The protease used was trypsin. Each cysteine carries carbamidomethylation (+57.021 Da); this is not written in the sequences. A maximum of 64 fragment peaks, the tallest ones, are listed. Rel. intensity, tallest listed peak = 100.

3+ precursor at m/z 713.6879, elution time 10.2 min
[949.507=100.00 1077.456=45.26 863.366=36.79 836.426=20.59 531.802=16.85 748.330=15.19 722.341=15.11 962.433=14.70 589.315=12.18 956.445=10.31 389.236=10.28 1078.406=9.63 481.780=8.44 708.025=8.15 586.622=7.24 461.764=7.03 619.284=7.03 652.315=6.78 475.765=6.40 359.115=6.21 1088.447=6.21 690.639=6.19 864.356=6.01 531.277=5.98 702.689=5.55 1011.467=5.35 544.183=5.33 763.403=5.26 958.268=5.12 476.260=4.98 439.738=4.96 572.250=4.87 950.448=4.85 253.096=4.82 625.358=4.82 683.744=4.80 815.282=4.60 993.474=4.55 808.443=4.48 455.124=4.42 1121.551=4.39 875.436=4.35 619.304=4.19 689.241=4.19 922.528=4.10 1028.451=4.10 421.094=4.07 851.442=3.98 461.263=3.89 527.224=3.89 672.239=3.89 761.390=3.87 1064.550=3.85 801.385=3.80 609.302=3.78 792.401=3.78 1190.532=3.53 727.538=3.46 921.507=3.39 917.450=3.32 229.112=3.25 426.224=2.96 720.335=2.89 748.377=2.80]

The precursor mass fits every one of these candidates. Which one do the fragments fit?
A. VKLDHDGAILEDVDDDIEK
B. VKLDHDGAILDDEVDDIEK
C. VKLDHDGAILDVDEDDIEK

VKLDHDGAILDVDEDDIEK (C).

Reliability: 99%
Peak labels:
389.236: y3
531.802: b10 2+
589.315: b11 2+
619.284: y5
652.315: y11 2+
708.025: p-NH3 3+
748.330: y6
836.426: b8
863.366: y7
921.507: a9
949.507: b9
956.445: y17 2+
962.433: y8
1011.467: y18-H2O 2+
1077.456: y9
1190.532: y10